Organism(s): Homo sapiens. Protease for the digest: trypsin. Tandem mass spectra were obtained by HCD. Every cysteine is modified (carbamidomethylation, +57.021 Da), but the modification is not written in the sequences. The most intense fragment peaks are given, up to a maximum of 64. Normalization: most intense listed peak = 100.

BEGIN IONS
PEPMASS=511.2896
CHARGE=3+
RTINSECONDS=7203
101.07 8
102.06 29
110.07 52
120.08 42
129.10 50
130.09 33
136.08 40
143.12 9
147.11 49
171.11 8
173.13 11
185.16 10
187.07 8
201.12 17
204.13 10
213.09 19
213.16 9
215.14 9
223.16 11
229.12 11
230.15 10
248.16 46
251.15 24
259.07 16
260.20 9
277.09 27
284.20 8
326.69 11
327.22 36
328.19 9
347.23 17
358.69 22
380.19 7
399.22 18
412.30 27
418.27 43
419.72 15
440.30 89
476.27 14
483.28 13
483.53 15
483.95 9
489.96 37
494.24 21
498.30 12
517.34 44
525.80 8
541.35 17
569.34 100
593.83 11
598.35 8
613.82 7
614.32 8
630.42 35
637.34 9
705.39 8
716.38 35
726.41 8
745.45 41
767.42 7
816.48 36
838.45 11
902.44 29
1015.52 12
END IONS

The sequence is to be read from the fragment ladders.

The 3+ precursor at m/z 511.2896 corresponds to a neutral mass of 1530.847 Da.

y series | from C-terminus | start H2O + H+ (19.018):
y1 147.11: +128.09 = K
y2 248.16: +101.05 = T
y3 347.23: +99.07 = V
y4 418.27: +71.04 = A
y5 517.34: +99.07 = V
y6 630.42: +113.08 = L/I
y7 745.45: +115.03 = D
y8 816.48: +71.03 = A
MH+ - last y ion: 715.37 = a gap, not read here

The b series goes from the N-terminus, and its starting value is a proton (1.007):
b 327.22: +326.21 = a gap, not read here
b 440.30: +113.08 = L/I
b 569.34: +129.04 = E
b 716.38: +147.04 = M(+15.99)
b 902.44: +186.06 = a gap that could be W, or A + D, or E + G
b 1015.52: +113.08 = L/I

Reading, N- to C-terminus: {326.21}LEM(ox)ADLVAVTK (unresolved stretches are given as masses). I and L are not distinguished.

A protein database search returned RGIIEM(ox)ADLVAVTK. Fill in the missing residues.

Gap 326.21 -> RGI (326.207)
Peptide mass: 1530.844 Da (calculated).

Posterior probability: 0.99
Marked peaks:
147.11 y1
248.16 y2
347.23 y3
418.27 y4
517.34 y5
630.42 y6
745.45 y7
816.48 y8
327.22 b3
440.30 b4
569.34 b5
716.38 b6
358.69 b6++
902.44 b8
1015.52 b9
129.10 y1-H2O
130.09 y1-NH3
230.15 y2-H2O
201.12 y4-NH3++
838.45 b8-CH4SO
412.30 a4
541.35 a5
489.96 precursor-CH4SO+++
143.12 GI-CO internal
171.11 GI internal
185.16 LV-CO internal
187.07 AD internal
213.16 LV internal
229.12 DL internal
259.07 EM(ox)-H2O internal
277.09 EM(ox) internal
284.20 GII internal
328.19 DLV internal
399.22 ADLV internal
102.06 immonium E